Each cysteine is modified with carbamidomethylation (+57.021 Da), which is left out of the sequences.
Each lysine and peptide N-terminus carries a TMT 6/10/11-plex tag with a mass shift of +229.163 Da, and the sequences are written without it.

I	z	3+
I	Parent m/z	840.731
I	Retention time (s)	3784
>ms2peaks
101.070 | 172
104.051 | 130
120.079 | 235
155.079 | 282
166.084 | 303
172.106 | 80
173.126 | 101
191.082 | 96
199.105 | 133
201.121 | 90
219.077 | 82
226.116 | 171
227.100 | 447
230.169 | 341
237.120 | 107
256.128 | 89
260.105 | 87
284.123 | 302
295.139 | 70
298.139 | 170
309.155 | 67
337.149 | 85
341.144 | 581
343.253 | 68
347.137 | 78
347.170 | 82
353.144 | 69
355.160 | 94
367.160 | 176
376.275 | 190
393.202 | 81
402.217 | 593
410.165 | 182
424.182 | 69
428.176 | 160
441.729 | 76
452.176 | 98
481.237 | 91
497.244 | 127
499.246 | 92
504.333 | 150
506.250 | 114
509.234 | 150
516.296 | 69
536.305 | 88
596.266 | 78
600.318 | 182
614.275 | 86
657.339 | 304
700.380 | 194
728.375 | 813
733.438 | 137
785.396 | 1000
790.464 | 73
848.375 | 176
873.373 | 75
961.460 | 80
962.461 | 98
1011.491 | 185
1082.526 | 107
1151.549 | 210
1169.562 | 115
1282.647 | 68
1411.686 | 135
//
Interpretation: GDPTGAGPEASLEPGADSVSMQAF (firm)
Molecular formula: C104[13C]4H167N26[15N]O40S | Intensity explained: 62% | Cleavages seen: 12 of 23 | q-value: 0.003 | Order not fixed by the main ion series: G1-D2, P3-T4, P8-E9, P14-Q22
Fragment assignments: 166.084 [y1+ +F] | 237.120 [y2+ +A] | 402.217 [b2+ +GD] | 600.318 [b4+ +PT] | 657.339 [b5+ +G] | 728.375 [b6+ +A] | 785.396 [b7+ +G] | 1011.491 [b9+ +PE] | 1082.526 [b10+ +A] | 1169.562 [b11+ +S] | 1282.647 [b12+ +L] | 1411.686 [b13+ +E] | 347.170 [y3-H2O+] | 1151.549 [b11-H2O+] | 700.380 [a6+] | 226.116 [int(AGP)] | 256.128 [int(PTG)] | 284.123 [int(GPE)] | 298.139 [int(PEA)] | 341.144 [int(PGAD)] | 347.137 [int(SMQ)] | 355.160 [int(AGPE)] | 428.176 [int(PGADS)] | 481.237 [int(PTGAGP)] | 101.070 [imm(Q)] | 104.051 [imm(M)] | 120.079 [imm(F)] | 230.169 [whole tag]

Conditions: Species sampled: Homo sapiens. The sample: strain: A549; material: cells; time: 3 days after transfection; medium: DMEM with 10% fetal calf serum; mixed conditions: siControl and siKMT9alpha knock-down, 4 replicates each. Digestion: trypsin. For these measurements the instrument was Q Exactive and fragmentation was done by HCD.